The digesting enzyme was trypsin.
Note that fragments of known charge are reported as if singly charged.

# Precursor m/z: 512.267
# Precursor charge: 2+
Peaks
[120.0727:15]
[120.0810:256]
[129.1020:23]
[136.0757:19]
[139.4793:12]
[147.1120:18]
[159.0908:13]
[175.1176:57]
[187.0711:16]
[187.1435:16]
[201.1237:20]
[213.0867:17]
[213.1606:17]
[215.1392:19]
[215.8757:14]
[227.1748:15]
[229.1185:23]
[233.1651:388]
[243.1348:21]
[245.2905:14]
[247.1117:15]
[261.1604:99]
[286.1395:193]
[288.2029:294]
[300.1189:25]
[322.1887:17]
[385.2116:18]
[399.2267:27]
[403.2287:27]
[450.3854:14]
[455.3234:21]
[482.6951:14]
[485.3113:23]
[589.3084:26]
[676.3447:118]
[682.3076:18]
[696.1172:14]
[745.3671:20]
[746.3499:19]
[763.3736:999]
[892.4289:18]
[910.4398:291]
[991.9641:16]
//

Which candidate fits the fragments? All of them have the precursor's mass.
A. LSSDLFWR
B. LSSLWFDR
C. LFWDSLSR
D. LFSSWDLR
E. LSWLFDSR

Candidate D: LFSSWDLR. b and y ion matches: 3 for A, 3 for B, 4 for C, 8 for D and 3 for E.

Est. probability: 0.99
Peak assignments:
mz,ion
120.0810,imm(F)
159.0908,imm(W)
175.1176,y1
201.1237,int(DL-CO)
229.1185,int(DL)
233.1651,a2
261.1604,b2
288.2029,y2
403.2287,y3
589.3084,y4
676.3447,y5
745.3671,y6-H2O
746.3499,y6-NH3
763.3736,y6
892.4289,y7-H2O
910.4398,y7